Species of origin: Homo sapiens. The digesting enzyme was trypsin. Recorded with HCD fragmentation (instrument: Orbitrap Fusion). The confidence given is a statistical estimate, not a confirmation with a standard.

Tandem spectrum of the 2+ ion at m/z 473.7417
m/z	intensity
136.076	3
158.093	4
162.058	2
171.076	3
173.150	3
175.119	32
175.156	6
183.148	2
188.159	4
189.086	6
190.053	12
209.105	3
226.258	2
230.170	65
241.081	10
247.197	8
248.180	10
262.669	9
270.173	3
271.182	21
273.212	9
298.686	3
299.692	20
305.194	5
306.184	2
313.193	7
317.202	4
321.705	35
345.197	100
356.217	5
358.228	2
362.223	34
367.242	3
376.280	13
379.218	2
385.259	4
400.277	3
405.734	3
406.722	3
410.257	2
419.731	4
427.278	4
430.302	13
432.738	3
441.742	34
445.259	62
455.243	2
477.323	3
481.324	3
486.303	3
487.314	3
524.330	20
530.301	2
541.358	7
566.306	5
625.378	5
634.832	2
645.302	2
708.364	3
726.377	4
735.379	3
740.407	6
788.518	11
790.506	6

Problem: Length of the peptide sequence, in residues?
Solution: 7 residues.

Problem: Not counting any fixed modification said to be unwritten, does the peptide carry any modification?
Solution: Yes, modified as follows: acetylation on the N-terminus and oxidation on M1.

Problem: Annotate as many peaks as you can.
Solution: y1 175.119, y4 541.358, y4++ 271.182, y5++ 321.705, y6++ 379.218, b1 190.053, y1-NH3 158.093, y3-NH3 427.278, y4-NH3 524.330, y4-NH3++ 262.669, y5-NH3 625.378, y5-NH3++ 313.193, y6-NH3 740.407, b2-CH4SO 241.081, b6-CH4SO 708.364, a1 162.058, p-CH4SO++ 441.742, internal-PLR 367.242

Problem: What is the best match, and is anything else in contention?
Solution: [+42.0106]-M[+15.9949]DTPLRR
Match probability: 0.98